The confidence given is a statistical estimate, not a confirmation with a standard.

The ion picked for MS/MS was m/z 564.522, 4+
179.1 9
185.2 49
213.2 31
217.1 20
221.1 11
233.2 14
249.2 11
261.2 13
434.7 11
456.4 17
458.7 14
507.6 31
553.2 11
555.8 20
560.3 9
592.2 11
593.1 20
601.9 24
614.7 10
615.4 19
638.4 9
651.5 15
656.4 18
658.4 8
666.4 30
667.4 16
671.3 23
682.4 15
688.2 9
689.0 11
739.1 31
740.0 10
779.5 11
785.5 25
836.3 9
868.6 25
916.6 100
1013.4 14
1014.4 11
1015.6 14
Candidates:
- SR(+14.02)GFGFITFTNPEHASDAMR (prob. 0.35)
Precursor neutral mass: 2254.059 Da
Marked peaks:
916.6: y8
739.1: y13++
507.6: y9++
666.4: b6
667.4: b6 iso1
1013.4: y9
1014.4: y9 iso1
779.5: b7
614.7: y11++
688.2: y12++
560.3: prec-H2O++++
638.4: a6

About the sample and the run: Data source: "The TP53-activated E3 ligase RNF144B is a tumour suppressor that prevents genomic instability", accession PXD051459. Origin (species): Mus musculus. Recorded for this sample: material: oncogene-expressing (E1A, HRas G12V) mouse embryonic fibroblasts; genotype: Rnf144b knockdown (shRNA); medium: DMEM with 10% FBS. The peptides come from proteins digested with trypsin. For these measurements the instrument was Orbitrap Eclipse and fragmentation was done by HCD. Fragment m/z values are accurate only to about 0.5.